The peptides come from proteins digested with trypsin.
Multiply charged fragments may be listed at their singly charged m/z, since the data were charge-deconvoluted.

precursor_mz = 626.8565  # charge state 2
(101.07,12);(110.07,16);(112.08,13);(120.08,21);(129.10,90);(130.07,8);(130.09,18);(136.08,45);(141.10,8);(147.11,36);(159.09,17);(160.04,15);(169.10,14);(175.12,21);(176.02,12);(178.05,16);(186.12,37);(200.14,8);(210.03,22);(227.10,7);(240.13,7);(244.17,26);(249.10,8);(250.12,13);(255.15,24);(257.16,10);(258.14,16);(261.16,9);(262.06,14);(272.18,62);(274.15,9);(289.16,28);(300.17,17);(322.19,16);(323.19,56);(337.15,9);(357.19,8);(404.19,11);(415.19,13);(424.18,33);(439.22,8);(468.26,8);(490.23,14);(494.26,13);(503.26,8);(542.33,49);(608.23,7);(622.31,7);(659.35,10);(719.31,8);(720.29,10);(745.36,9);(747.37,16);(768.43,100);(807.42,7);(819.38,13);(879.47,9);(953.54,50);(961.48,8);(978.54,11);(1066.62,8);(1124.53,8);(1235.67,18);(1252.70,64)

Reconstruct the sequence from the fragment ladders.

Precursor (2+) at m/z 626.8565: neutral mass 1251.698 Da.

From the C-terminus, the y series, with water plus one proton (19.018) as its origin:
y1 147.11: +128.09 = K
y(n) 542.33: +395.22 = a stretch that the mass alone does not identify
y(n) 768.43: +226.10 = a gap that may be E + P (this step gives no order)
y(n) 953.54: +185.11 = a gap that may be G + K (this step gives no order)
y(n) 1066.62: +113.08 = L/I
Subtract the last y ion from the whole peptide (MH+): 186.09 = W

Series: b; read from: N-terminus; start: a proton (1.007):
b2 300.17: +299.16 = a gap that may be L/I + W (this step gives no order)
b3 357.19: +57.02 = G
b(n) 879.47: +522.28 = a stretch that the mass alone does not identify
b(n) 978.54: +99.07 = V
Gap from the last b ion to MH+ - H2O: 256.16 = a gap that may be K + Q (this step gives no order)

b 357.19 plus y 768.43 differs from the neutral mass plus two protons by 128.09 = K
b 879.47 plus y 542.33 differs from the neutral mass plus two protons by 168.09 = a gap that may be A + P (this step gives no order)
b 978.54 plus y 147.11 differs from the neutral mass plus two protons by 128.06 = Q

Result: WLGK(226.10 Da)(168.09 Da)VQK, incomplete where a mass is shown. L = Leu or Ile.

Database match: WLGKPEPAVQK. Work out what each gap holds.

226.10: PE, 226.095 by calculation
168.09: PA, 168.090 by calculation
Total: 1251.698 Da calculated, 1251.698 Da from the precursor.

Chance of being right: 0.99
What each peak is: imm(Q) = 101.07, y1-H2O = 129.10, y1-NH3 = 130.09, y1 = 147.11, imm(W) = 159.09, y2-H2O = 257.16, y2-NH3 = 258.14, a2 = 272.18, b2 = 300.17, b3 = 357.19, b4-NH3 = 468.26, internal PEPAV = 494.26, y5 = 542.33, y7 = 768.43, b8 = 879.47, y9 = 953.54, b9 = 978.54, y10 = 1066.62, p = 1252.70